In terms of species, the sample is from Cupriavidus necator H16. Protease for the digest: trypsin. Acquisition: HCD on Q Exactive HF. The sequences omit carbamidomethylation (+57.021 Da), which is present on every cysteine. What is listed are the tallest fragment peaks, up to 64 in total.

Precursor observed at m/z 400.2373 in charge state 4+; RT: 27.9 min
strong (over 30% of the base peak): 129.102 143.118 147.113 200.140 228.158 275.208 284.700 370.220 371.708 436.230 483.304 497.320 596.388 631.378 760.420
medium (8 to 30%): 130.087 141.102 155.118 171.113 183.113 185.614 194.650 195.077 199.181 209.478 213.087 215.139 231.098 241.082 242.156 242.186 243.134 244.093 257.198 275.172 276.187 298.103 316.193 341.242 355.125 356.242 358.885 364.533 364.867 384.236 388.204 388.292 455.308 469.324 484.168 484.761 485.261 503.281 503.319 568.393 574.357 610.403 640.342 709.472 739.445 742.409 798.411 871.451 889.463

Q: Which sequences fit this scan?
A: VNRLLIEEGADIKK
Estimated confidence: very high
Other possibilities: n/a

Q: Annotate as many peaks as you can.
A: 129.10 [y1-H2O]; 130.09 [y1-NH3]; 147.11 [y1]; 185.61 [b3²⁺]; 194.65 [y3²⁺]; 215.14 [internal IE-CO]; 242.16 [b4²⁺]; 242.19 [internal IK]; 243.13 [internal IE]; 244.09 [internal GAD]; 257.20 [y2-H2O]; 275.21 [y2]; 316.19 [y6²⁺]; 370.22 [b3]; 371.71 [y7-H2O²⁺]; 384.24 [internal NRL]; 388.29 [y3]; 436.23 [y8-H2O²⁺]; 455.31 [a4]; 483.30 [b4]; 485.26 [internal LIEE]; 497.32 [internal NRLL]; 503.32 [y4]; 568.39 [a5]; 574.36 [y5]; 596.39 [b5]; 631.38 [y6]; 709.47 [b6]; 742.41 [y7-H2O]; 760.42 [y7]; 871.45 [y8-H2O]; 889.46 [y8]
Likely also present: NIGISAHIDAGK, 3+, precursor 399.22. Ions: 275.17 [y3]; 503.28 [y5]; 640.34 [y6]; 798.41 [y8]